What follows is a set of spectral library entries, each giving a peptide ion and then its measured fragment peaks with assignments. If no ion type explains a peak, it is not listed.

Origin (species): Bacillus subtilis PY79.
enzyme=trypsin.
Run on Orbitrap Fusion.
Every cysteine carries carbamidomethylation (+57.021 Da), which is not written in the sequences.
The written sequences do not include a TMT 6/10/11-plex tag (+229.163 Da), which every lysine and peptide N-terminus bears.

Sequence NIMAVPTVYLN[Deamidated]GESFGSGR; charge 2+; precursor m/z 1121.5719
- 120.08 : 0.03 imm F
- 158.09 : 0.03 y1-NH3
- 175.12 : 0.08 y1
- 230.17 : 0.25 cleaved tag
- 280.17 : 0.03 internal VPT-H2O
- 298.18 : 0.03 internal VPT
- 316.22 : 0.08 a1
- 344.21 : 0.51 b1
- 359.17 : 0.04 y4-NH3
- 376.19 : 0.03 y4
- 429.30 : 0.24 a2
- 457.30 : 0.41 b2
- 506.24 : 0.03 y5-NH3
- 523.26 : 0.04 y5
- 560.34 : 0.07 a3
- 588.34 : 0.69 b3
- 610.30 : 0.15 y6
- 631.38 : 0.13 a4
- 642.35 : 0.03 b4-NH3
- 659.38 : 0.80 b4
- 730.45 : 0.08 a5
- 758.44 : 0.27 b5
- 778.35 : 0.05 y8-H2O
- 796.36 : 1.00 y8
- 893.38 : 0.03 y9-H2O
- 894.37 : 0.06 y9-NH3
- 911.39 : 0.22 y9
- 956.54 : 0.03 b7
- 1024.47 : 0.03 y10
- 1187.54 : 0.04 y11
- 1484.70 : 0.10 y14
P(correct): 99%